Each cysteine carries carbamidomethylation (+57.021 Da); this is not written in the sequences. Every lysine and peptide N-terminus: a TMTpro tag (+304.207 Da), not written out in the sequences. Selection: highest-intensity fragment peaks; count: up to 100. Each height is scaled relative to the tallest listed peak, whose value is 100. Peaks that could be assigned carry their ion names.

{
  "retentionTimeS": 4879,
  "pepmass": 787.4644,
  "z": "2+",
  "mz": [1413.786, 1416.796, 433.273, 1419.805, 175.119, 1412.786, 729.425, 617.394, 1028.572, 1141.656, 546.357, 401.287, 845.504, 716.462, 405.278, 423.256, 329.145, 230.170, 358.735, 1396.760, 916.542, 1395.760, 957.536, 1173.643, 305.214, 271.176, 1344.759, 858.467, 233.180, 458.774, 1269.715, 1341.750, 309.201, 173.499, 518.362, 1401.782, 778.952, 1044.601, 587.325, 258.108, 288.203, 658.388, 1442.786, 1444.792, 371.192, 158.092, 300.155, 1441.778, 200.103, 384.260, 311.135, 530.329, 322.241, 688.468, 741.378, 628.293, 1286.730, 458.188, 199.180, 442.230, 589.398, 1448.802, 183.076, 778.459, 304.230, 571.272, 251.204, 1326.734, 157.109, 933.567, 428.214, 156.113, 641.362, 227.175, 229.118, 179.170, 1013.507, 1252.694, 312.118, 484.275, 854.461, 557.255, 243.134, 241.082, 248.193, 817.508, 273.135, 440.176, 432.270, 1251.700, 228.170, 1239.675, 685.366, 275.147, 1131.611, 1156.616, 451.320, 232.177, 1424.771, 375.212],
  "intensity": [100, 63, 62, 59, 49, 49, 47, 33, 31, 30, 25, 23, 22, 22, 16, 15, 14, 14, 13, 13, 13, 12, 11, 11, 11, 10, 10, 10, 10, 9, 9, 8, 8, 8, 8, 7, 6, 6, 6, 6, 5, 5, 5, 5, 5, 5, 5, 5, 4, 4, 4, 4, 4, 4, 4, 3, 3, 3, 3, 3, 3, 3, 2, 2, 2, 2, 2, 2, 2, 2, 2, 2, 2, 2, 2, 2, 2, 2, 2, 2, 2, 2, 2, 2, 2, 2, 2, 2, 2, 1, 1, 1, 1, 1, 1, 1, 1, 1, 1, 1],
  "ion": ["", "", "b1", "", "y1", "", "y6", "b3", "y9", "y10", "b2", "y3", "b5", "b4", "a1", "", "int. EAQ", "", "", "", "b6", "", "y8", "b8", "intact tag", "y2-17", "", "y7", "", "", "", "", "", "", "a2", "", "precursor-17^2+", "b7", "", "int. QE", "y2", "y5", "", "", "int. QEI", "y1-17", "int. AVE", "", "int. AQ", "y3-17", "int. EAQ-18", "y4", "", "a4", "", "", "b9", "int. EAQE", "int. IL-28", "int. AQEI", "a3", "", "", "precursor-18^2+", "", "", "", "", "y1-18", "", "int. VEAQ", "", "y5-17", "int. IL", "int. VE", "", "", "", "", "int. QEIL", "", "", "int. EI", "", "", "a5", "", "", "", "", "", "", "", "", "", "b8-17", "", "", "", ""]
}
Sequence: QIAVEAQEILR, near certain
Intensity explained: 53% | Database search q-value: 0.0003 | Organism: Rattus norvegicus

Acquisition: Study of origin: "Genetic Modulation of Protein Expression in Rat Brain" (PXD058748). Source species: Rattus norvegicus. The sample: material: whole brain. Digest: trypsin. The mass spectrometer used was Orbitrap Fusion, with HCD as the fragmentation method.